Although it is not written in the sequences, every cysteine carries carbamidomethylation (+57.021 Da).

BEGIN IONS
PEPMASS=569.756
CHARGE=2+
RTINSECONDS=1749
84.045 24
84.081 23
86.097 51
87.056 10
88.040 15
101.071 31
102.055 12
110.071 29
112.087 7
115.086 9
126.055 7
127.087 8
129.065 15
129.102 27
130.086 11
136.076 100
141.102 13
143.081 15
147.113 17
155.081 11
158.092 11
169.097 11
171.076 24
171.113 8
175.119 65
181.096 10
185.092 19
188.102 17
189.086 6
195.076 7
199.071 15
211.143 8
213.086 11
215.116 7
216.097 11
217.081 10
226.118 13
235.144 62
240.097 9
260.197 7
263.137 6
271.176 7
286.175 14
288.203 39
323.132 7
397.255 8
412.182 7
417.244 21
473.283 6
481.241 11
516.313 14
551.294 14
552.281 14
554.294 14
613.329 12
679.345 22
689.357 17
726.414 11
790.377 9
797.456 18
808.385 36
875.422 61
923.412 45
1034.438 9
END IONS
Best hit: NTDEM[Dioxidation]VELR
Match confidence: good, 90%
Alternatives: none close
Modifications: dioxidation on M5; Elemental formula: C44H75N13O20S; Theoretical neutral mass: 1137.4972 Da; Cleavages seen: 7 of 8; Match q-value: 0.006; Protein's organism: Homo sapiens; Measured neutral mass: 1137.497 Da
Identified fragments: 84.045 -> immonium E-H2O, 86.097 -> immonium L/I, 87.056 -> a1, 88.040 -> immonium D, 102.055 -> immonium E, 112.087 -> immonium R-NH3, 158.092 -> y1-NH3, 175.119 -> y1, 188.102 -> a2, 199.071 -> b2-NH3, 216.097 -> b2, 271.176 -> y2-NH3, 288.203 -> y2, 417.244 -> y3, 516.313 -> y4, 679.345 -> y5, 790.377 -> y6-H2O, 808.385 -> y6, 923.412 -> y7

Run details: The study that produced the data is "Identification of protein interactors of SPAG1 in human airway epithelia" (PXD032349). Sampled organism(s): Homo sapiens. Proteolysis was carried out with trypsin. Instrument and fragmentation method: Q Exactive HF, HCD.